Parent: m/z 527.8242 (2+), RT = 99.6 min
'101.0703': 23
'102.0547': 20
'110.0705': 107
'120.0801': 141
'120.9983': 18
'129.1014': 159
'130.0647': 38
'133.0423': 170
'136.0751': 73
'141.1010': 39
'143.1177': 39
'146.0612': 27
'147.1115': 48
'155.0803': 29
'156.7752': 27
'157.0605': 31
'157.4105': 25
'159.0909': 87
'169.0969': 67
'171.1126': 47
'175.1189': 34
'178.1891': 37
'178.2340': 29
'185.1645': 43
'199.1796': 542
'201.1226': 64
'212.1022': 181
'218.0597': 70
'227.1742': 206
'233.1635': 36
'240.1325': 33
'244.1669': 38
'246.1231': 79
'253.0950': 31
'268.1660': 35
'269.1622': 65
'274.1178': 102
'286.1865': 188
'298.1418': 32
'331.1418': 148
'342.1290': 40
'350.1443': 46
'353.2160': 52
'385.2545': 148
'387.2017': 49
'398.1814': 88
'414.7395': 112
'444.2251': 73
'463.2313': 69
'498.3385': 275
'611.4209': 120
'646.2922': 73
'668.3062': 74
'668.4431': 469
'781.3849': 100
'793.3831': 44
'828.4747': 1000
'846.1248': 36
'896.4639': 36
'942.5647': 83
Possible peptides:
1. LLC(cam)GLLVPR(me) [0.75]
2. anything else [0.25]
Observed mass: 1053.634 Da
What each peak is:
828.4747  y7
199.1796  a2
668.4431  y6
498.3385  y4
227.1742  b2
286.1865  y2
133.0423  immonium C(cam)
385.2545  y3
331.1418  int LC(cam)G
611.4209  y5
414.7395  y7²⁺
444.2251  b4
218.0597  int C(cam)G
269.1622  y2-NH3
387.2017  b3
171.1126  int GL
143.1177  int GL-CO

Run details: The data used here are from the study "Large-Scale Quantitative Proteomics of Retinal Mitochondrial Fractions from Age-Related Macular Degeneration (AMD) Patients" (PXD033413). The sample is from Homo sapiens. Sample conditions: material: retinal pigment epithelium, organelle-enriched fraction; clinical group: early AMD (Minnesota Grading System stage 2). The protease used was trypsin. Instrument of acquisition: Orbitrap Fusion Lumos.